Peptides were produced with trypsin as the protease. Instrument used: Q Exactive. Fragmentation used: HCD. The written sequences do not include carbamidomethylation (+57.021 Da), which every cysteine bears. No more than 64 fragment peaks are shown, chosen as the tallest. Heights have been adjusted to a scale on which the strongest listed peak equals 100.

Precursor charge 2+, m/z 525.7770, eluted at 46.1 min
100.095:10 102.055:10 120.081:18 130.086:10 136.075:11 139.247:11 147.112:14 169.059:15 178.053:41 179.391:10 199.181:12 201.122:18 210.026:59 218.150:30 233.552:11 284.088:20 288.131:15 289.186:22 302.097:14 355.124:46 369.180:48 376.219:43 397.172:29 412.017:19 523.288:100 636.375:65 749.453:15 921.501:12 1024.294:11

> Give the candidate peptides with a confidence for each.
EGDLLFSAAK - 99%

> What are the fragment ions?
y1 (147.112), y2 (218.150), y3 (289.186), y4 (376.219), y5 (523.288), y6 (636.375), y7 (749.453), y9 (921.501), b3 (302.097), y1-NH3 (130.086), y2-NH3 (201.122), b2-H2O (169.059), b3-H2O (284.088), b4-H2O (397.172), a1 (102.055), immonium F (120.081)

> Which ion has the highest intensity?
The ion y5 accounts for m/z 523.288: the last 5 residues (FSAAK), charge 1+.

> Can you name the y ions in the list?
y1, y2, y3, y4, y5, y6, y7 and y9.